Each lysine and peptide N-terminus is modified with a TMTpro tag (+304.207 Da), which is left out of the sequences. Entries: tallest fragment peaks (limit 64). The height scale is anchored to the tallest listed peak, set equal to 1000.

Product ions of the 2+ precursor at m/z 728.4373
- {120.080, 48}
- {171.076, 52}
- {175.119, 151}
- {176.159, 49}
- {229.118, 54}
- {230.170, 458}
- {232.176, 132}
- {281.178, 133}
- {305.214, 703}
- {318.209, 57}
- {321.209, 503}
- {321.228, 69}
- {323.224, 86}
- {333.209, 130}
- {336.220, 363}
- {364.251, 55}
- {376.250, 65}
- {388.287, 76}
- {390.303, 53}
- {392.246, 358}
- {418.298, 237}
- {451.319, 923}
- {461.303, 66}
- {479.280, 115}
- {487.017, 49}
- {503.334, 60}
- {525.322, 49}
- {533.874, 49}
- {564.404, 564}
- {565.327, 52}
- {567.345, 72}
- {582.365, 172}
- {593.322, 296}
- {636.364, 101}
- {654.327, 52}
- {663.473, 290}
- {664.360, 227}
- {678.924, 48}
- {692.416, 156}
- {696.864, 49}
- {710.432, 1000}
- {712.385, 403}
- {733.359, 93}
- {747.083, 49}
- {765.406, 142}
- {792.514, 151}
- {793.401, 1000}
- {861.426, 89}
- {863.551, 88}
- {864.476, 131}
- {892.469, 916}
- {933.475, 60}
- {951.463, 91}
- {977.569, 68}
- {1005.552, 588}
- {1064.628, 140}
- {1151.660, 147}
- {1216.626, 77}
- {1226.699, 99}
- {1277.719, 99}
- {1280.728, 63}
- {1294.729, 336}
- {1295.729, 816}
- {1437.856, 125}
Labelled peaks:
ion	m/z
y1	451.319
y2	564.404
y3	663.473
y4	792.514
y5	863.551
y7	1064.628
b1	392.246
b2	479.280
b3	593.322
b4	664.360
b5	793.401
b6	892.469
b7	1005.552
a1	364.251
a3	565.327
a4	636.364
a5	765.406
a6	864.476
EV internal	229.118
tag ion	305.214
Top candidate: SSNAEVIK (prob. 99%)
Calculated mass: 1454.8590 Da
Precursor mass error: +0.7 ppm
Matched intensity: 49%
Protein match: Leucine-rich repeat protein SHOC-2 (Shoc2, O88520)
Location: 85-92
Taxon: Mus musculus
Neutral mass: 1454.860 Da
Stretches of unproven order: none

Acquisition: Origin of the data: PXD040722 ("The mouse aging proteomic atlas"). The sample comes from Mus musculus. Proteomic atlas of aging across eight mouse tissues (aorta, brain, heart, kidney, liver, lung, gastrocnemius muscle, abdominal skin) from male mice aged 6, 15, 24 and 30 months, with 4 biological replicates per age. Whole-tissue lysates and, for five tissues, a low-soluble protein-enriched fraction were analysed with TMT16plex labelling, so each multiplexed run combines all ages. Sample conditions: strain: C57BL/6J; genotype: wild type; mixed in run: ages 6, 15, 24 and 30 months. The protease used was trypsin. Spectrometer: Orbitrap Fusion Lumos.